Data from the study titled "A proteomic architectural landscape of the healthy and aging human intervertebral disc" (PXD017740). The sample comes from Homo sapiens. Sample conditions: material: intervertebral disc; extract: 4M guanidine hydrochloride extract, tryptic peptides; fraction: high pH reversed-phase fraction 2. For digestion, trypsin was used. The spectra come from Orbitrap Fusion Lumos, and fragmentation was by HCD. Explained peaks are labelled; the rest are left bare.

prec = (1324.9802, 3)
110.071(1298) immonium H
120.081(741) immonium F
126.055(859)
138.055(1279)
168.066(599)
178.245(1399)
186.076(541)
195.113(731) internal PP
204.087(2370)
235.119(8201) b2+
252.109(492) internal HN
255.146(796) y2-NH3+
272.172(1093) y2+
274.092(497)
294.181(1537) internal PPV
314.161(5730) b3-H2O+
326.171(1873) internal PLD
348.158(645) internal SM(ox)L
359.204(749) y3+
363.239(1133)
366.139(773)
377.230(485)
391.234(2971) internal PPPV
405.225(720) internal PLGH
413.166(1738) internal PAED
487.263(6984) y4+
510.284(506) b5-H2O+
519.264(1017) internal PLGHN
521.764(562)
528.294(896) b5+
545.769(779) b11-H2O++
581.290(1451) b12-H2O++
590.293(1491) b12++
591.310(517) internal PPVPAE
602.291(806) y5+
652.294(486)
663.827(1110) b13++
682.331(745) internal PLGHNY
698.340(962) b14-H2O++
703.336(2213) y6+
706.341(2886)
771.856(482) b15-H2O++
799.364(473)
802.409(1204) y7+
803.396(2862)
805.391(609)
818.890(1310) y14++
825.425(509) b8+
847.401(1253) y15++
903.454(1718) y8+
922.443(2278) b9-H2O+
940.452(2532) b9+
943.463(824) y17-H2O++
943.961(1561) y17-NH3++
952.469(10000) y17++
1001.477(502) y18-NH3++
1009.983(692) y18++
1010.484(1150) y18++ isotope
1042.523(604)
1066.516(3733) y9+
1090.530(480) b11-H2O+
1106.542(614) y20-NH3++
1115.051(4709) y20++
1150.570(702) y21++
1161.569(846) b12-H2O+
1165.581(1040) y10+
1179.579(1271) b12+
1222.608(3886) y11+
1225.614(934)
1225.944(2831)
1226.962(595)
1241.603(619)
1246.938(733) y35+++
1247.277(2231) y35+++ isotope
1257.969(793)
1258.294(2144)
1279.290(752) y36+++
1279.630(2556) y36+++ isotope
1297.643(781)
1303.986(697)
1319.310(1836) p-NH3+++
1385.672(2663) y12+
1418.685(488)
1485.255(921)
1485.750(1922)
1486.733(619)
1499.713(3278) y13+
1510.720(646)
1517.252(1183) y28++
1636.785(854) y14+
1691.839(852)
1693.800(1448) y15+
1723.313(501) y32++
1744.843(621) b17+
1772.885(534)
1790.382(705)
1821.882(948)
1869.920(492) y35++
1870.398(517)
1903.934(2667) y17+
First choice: HPPPVPAEDPAAFSM(ox)LAPLDPLGHNYGVYTVTDQSPR (firm)
Modified residues: oxidation on M15 | Calculated monoisotopic mass: 3971.9152 Da | Precursor error: +0.9 ppm | Explained intensity: 76% | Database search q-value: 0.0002 | Protein: Cartilage intermediate layer protein 2 (CILP2, Q8IUL8) | Protein positions: 1034-1070 | Taxon: Homo sapiens | Neutral mass: 3971.919 Da | Residues whose order the peaks leave open: P3-V5, P6-E8, P10-A12, S14-L16, P18-L19, P21-L22, P36-R37